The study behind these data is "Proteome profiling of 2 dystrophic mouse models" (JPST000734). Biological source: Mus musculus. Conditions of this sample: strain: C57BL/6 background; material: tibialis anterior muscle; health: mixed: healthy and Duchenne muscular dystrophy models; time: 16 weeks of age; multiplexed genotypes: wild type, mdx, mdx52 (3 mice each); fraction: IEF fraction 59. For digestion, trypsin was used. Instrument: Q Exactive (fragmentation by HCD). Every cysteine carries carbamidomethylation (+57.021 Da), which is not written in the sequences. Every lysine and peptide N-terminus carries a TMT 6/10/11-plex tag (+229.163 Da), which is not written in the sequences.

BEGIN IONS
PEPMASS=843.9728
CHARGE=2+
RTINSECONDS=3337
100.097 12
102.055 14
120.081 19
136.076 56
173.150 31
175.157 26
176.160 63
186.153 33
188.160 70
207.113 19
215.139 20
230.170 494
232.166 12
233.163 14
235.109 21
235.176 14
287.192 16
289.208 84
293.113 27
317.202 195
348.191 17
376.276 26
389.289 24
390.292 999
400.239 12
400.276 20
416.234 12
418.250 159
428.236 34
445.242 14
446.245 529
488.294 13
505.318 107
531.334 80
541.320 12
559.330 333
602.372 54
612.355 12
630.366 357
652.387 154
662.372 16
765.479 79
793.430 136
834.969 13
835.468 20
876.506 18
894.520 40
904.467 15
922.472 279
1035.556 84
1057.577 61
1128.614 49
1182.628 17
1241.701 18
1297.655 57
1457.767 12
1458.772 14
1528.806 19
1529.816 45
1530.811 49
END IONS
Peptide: not identified
Precursor neutral mass: 1685.931 Da